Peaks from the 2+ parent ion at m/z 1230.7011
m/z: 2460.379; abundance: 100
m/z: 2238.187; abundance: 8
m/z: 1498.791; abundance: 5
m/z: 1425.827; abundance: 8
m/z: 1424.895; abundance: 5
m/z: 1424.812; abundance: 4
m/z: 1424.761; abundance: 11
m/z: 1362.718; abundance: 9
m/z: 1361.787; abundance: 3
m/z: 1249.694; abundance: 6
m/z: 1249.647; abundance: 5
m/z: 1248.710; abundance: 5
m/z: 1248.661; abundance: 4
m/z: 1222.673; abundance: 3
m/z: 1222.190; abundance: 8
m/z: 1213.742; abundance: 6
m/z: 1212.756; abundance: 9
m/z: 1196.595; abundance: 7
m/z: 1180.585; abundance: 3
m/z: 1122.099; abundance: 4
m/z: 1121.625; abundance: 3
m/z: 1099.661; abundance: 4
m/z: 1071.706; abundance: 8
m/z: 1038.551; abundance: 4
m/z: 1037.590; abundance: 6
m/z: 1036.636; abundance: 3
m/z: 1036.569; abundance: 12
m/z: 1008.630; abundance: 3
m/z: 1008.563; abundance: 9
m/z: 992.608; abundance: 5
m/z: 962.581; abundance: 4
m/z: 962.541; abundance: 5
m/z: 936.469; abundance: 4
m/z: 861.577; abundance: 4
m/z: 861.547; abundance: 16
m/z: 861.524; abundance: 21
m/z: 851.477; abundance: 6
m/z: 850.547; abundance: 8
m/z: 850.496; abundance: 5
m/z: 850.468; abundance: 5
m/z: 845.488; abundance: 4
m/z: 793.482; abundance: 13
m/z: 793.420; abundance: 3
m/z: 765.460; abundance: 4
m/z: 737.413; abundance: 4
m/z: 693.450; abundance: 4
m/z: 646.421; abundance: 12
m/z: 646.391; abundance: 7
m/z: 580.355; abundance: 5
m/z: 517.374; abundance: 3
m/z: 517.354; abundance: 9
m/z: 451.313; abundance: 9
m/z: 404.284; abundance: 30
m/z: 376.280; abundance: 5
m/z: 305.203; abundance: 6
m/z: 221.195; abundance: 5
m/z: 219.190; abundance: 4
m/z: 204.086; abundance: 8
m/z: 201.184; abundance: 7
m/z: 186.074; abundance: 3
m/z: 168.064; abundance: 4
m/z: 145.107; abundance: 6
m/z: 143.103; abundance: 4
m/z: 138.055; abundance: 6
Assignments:
y1+	451.313
y2+	580.355
y3+	693.450
y5+	861.524
y6+	962.581
y7+	1099.661
y10+	1424.812
b1+	404.284
b2+	517.374
b4+	793.482
b5+	850.496
b6+	1036.569
b8+	1248.661
b10+	1498.791
a1+	376.280
precursor-NH3++	1222.190
precursor+	2460.379
Shortlist:
1. (+304.21)-VLEFGWPDLHTPALEK(+304.21) (very high)
Modified residues: an iTRAQ 8-plex tag on the N-terminus and an iTRAQ 8-plex tag on K16; Mass error: +8.2 ppm; Intensity explained: 46%; Bond coverage: 12 of 15; Source protein: Tensin 1 (TNS1, A0ABI7Y9K7); Position in protein: 220-235; Residues the ladder does not order: E3-F4, P7-D8, P12-A13

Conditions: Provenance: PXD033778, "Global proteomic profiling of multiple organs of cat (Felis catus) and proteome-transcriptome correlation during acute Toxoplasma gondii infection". The origin of the sample is Felis catus. Sample conditions: time: 7 days post-infection. Proteolysis was carried out with trypsin. Source instrument: TripleTOF 5600.